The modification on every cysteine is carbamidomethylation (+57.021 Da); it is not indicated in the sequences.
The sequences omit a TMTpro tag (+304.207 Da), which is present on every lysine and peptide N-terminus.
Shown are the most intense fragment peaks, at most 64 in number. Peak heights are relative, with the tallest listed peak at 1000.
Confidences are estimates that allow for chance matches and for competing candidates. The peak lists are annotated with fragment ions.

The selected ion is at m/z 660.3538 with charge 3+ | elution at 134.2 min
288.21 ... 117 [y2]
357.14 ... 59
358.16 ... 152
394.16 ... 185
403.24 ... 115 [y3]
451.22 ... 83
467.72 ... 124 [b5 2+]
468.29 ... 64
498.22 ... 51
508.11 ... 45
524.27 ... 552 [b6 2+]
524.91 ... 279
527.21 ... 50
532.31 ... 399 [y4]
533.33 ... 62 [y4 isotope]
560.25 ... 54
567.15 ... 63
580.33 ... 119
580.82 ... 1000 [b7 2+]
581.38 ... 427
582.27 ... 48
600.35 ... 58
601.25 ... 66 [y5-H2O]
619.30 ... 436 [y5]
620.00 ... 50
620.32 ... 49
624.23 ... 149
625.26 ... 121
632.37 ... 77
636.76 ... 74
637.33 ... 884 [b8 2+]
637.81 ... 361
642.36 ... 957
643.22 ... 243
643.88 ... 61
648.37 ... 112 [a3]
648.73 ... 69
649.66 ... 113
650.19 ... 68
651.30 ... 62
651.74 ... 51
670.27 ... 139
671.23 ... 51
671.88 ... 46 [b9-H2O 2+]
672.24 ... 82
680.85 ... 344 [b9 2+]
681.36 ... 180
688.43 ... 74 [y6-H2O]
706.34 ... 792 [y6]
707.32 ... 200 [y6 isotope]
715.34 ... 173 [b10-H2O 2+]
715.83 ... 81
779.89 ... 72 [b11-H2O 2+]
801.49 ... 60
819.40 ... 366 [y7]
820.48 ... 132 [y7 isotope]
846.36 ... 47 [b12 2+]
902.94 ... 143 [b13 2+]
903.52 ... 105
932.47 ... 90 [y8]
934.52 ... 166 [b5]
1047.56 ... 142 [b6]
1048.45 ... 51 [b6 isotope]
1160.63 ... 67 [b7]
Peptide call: ELEEELLLSSEDLR
Probability correct: 99%
Alternatives: none
Formula: C79[13C]7H144N18[15N]2O32 | Precursor mass error: -1.8 ppm | Intensity explained: 58% | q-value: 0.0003 | Species: Homo sapiens | Neutral mass: 1978.040 Da | Residues whose order the peaks leave open: E1-E5

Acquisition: The sample was prepared from Homo sapiens. The sample: strain: Ramos; material: cells; extract: streptavidin enrichment of probe-labelled proteins (protein-directed ABPP); method: TMT multiplex, MS3, Orbitrap; multiplexed conditions: DMSO or competitors FWG-1A, FWG-1B, FWG-2A, FWG-2B (50 µM, 3 h) followed by alkyne probes FWG-3A, FWG-3B, FWG-4A, FWG-4B (10 µM, 1 h); fraction: 03. The protein sample was treated with trypsin for digestion. Fragmented by CID. MS2 resolution: low (0.5 m/z tolerance).